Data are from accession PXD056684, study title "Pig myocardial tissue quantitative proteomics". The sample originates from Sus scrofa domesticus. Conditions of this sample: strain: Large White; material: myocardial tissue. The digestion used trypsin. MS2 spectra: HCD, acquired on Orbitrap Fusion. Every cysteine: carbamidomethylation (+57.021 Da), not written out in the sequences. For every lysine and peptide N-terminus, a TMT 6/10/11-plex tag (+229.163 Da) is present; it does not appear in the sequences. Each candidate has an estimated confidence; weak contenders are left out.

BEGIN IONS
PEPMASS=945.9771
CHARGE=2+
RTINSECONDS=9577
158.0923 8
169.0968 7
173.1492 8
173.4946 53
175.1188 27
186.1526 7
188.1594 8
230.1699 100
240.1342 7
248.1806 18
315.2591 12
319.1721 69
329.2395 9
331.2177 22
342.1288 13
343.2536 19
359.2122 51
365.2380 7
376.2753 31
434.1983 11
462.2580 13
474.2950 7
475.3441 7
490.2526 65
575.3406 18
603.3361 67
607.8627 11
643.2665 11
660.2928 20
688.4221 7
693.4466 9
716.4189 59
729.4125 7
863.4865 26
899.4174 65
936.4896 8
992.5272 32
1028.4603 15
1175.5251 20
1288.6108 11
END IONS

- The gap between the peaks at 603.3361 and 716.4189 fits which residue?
  Subtraction gives 113.0828, which matches the residue mass of leucine or isoleucine (L/I) (113.0841).

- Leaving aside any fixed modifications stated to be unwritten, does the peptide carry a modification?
  Negative.

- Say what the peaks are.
  m/z 175.1188: y1 +R
m/z 319.1721: y3 +SG
m/z 434.1983: y4 +D
m/z 660.2928: y6 +PE
m/z 899.4174: y9 +PAA
m/z 1028.4603: y10 +E
m/z 1175.5251: y11 +F
m/z 1288.6108: y12 +L
m/z 359.2122: b1 +E
m/z 490.2526: b2 +M
m/z 603.3361: b3 +L
m/z 716.4189: b4 +L
m/z 863.4865: b5 +F
m/z 992.5272: b6 +E
m/z 158.0923: y1-NH3
m/z 643.2665: y6-NH3
m/z 331.2177: a1
m/z 462.2580: a2
m/z 575.3406: a3
m/z 688.4221: a4
m/z 169.0968: int PA
m/z 240.1342: int PAA
m/z 342.1288: int PED
m/z 230.1699: whole tag

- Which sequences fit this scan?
  EMLLFEPAAPEDSGR (secure)

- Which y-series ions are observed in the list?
  y1, y3, y4, y6, y9, y10, y11 and y12.

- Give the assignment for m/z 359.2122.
  At m/z 359.2122 the ion is b1, which denotes the first residue (E), charge 1+.